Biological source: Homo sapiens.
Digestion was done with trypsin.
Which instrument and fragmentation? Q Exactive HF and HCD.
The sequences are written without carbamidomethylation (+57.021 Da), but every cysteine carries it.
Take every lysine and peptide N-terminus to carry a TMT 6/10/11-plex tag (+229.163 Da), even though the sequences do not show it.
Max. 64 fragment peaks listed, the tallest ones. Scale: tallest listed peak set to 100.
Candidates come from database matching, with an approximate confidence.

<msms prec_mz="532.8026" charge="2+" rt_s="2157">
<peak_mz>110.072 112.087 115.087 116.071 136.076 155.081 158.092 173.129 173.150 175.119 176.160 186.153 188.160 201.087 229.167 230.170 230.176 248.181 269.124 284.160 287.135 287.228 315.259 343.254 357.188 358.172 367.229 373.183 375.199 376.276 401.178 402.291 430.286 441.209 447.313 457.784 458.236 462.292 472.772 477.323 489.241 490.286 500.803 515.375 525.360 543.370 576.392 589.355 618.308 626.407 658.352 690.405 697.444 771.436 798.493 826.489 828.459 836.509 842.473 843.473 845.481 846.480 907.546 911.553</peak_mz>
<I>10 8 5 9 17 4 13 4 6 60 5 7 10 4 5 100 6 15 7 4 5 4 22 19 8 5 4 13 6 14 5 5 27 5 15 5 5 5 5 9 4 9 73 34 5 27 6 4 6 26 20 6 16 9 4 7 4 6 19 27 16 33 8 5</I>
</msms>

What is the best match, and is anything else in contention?
ISIM[+15.9949]AER
Confidence: 0.98

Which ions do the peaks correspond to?
230.170	cleaved tag
500.803	precursor-CH4SO(2+)
175.119	y1
515.375	a3
430.286	b2
543.370	b3
626.407	b4-CH4SO
315.259	a1
658.352	y6-CH4SO
343.254	b1
697.444	b5-CH4SO
158.092	y1-NH3
112.087	imm. R-NH3
357.188	y3-H2O
826.489	b6-CH4SO
375.199	y3
690.405	b4
402.291	a2
458.236	y4-CH4SO
287.135	y2-NH3
525.360	b3-H2O
358.172	y3-NH3